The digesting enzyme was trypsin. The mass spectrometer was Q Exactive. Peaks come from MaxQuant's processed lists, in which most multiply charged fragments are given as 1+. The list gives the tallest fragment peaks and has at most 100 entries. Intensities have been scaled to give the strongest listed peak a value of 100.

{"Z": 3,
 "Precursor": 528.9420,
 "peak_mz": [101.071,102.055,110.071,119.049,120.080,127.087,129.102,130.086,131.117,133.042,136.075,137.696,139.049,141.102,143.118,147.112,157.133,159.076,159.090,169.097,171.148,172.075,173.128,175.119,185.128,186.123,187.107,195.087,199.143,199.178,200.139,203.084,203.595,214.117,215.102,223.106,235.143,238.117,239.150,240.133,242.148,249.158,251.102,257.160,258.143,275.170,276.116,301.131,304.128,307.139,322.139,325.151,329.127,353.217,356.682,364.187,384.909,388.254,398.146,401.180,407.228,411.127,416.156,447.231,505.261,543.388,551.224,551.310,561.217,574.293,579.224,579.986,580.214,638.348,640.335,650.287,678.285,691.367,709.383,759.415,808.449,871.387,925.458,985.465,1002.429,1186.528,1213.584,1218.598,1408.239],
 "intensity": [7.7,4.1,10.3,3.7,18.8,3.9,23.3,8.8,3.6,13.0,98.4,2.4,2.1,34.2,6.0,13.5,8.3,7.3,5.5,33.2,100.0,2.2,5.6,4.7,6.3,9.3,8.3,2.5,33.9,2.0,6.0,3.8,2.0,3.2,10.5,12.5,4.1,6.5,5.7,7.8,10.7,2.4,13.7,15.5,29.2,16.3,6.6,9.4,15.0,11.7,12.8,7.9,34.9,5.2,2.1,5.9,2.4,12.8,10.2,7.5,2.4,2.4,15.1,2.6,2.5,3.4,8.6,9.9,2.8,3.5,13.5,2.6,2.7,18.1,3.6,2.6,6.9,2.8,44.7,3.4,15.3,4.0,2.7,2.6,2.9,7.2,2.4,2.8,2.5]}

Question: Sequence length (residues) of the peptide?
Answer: It has 14 residues.

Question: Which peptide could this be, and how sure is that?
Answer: VVPAC(+57.02)SYVASYLQK
Confidence in the match: firm, 99%

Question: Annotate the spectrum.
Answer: Q immonium = 101.071, y(1)-H2O = 129.102, y(1)-NH3 = 130.086, C(cam) immonium = 133.042, Y immonium = 136.075, internal PA-CO = 141.102, y(1) = 147.112, internal AS = 159.076, internal PA = 169.097, a(2) = 171.148, b(2) = 199.143, internal SY-CO = 223.106, internal LQ = 242.148, internal SY = 251.102, y(2)-H2O = 257.160, y(2)-NH3 = 258.143, y(2) = 275.170, internal ASY-H2O = 304.128, internal ASY = 322.139, internal PAC(+57.02) = 329.127, internal SYL = 364.187, y(3) = 388.254, internal PAC(+57.02)S = 416.156, y(4) = 551.310, internal PAC(+57.02)SY = 579.224, y(5) = 638.348, internal PAC(+57.02)SYV = 678.285, y(6)-H2O = 691.367, y(6) = 709.383, y(7) = 808.449

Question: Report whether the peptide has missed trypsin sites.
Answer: None.